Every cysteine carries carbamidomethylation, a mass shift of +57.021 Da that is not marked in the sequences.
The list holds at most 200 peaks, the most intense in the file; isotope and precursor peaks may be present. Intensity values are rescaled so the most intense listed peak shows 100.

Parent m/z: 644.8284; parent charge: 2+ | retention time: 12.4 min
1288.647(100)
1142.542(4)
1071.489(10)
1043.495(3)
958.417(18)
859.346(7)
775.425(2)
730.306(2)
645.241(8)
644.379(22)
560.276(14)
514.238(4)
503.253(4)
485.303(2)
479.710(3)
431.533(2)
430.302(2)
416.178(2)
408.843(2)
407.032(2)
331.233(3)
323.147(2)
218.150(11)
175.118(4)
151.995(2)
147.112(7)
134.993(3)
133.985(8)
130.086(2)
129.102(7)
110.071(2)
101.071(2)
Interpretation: GRGQDSEEVIAK
Estimated confidence: 99%
Formula: C52H89N17O21; Theoretical neutral mass: 1287.6419 Da; Precursor mass error: +0.3 ppm; Bonds covered: 6 of 11; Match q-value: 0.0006; Observed mass: 1287.642 Da; Stretches of unproven order: G1-D5, S6-E7
Ion assignments:
- 147.112: y1
- 218.150: y2
- 331.233: y3
- 430.302: y4
- 775.425: y7
- 514.238: b5
- 730.306: b7
- 859.346: b8
- 958.417: b9
- 479.710: b9++
- 1071.489: b10
- 1142.542: b11
- 129.102: y1-H2O
- 130.086: y1-NH3
- 1288.647: parent
- 101.071: imm(Q)

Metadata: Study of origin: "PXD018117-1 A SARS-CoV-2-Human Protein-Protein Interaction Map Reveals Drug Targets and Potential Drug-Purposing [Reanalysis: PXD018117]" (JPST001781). The proteins had been digested by trypsin. Measured on Q Exactive Plus.